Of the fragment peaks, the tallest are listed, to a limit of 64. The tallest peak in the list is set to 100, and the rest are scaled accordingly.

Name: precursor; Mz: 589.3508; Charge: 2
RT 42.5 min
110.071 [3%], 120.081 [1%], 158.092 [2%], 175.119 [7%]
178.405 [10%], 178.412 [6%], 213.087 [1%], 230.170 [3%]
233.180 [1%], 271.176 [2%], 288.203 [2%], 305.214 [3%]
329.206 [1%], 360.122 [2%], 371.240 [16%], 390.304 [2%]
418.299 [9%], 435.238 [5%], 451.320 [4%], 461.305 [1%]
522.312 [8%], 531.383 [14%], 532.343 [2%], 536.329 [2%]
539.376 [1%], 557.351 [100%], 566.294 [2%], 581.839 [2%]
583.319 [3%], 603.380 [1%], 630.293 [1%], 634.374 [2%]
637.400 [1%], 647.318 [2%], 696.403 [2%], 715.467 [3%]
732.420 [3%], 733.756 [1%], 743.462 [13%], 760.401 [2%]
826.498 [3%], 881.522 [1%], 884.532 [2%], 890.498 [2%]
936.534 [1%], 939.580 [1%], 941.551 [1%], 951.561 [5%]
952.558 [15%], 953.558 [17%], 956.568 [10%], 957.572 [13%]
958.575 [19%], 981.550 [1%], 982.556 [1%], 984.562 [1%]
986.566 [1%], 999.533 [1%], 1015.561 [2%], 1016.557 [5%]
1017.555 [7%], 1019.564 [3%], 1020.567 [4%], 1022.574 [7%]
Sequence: (tmtpro)-ILPDM(ox)LR - moderate, 70%; else (tmtpro)-LLPDM(ox)LR - very weak, 25%
These differ only by I and L, which have the same mass.
Annotated peaks under the best match: 158.092: y1-NH3; 175.119: y1; 271.176: y2-NH3; 288.203: y2; 305.214: whole tag; 371.240: y3-CH4SO; 390.304: a1; 418.299: b1; 435.238: y3; 531.383: b2; 557.351: prec-CH4SO(2+); 583.319: y5-CH4SO; 630.293: y5-NH3; 647.318: y5; 696.403: y6-CH4SO; 715.467: a4; 743.462: b4; 760.401: y6; 826.498: b5-CH4SO; 890.498: b5; 939.580: b6-CH4SO

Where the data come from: The biological material was derived from Homo sapiens. Sample details: strain: HCT116; material: cell lysate; extract: soluble fraction after 48-58 °C heat gradient; multiplexed treatments: water control, O-acetyl-ADP-ribose, ADP-ribose, nicotinamide, NAD, AMP (1 mM each). The protein sample was treated with trypsin for digestion. MS2 spectra: HCD, acquired on Orbitrap Fusion Lumos.